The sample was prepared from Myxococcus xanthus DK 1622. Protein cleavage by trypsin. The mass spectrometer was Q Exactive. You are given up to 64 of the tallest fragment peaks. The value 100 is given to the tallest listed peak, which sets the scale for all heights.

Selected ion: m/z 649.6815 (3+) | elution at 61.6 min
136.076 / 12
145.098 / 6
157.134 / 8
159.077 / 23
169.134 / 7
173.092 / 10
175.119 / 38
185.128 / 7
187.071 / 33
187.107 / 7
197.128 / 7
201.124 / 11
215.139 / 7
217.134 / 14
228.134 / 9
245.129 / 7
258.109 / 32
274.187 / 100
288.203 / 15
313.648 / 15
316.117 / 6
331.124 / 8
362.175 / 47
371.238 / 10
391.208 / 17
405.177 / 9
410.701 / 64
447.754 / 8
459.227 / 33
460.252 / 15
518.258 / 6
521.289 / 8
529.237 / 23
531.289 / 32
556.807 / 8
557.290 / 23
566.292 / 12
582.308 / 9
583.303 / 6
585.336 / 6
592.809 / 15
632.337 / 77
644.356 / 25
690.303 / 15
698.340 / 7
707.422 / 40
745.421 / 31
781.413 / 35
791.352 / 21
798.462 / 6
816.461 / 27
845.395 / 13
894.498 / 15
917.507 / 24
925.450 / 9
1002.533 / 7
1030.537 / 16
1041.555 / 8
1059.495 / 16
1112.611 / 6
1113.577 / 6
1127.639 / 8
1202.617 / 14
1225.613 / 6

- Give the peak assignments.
  m/z 145.10: TA-CO internal
m/z 157.13: AI-CO internal
m/z 159.08: a2
m/z 173.09: TA internal
m/z 175.12: y1
m/z 185.13: AI internal
m/z 187.07: b2
m/z 197.13: LT-H2O internal
m/z 215.14: LT internal
m/z 258.11: AEG internal
m/z 274.19: y2
m/z 313.65: b6²⁺
m/z 316.12: b3
m/z 362.18: b7²⁺
m/z 410.70: b8²⁺
m/z 459.23: b9²⁺
m/z 460.25: y4
m/z 529.24: b5
m/z 531.29: y5
m/z 557.29: b11-H2O²⁺
m/z 566.29: b11²⁺
m/z 592.81: b12-H2O²⁺
m/z 632.34: y6
m/z 745.42: y7
m/z 816.46: y8
m/z 917.51: y9
m/z 1002.53: a10
m/z 1030.54: b10
m/z 1113.58: b11-H2O
m/z 1127.64: y11
m/z 1202.62: b12

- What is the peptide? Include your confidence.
  DAEGRPPPPLTAITAADVR
Estimated confidence: secure, 99%

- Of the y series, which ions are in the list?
  y1, y2, y4, y5, y6, y7, y8, y9 and y11.

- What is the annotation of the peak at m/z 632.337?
  m/z 632.337 is y6: the last 6 residues (TAADVR), charge 1+.

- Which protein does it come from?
  Nicotinamidase (MXAN_5574, Q1D0W0), residues 112 to 130.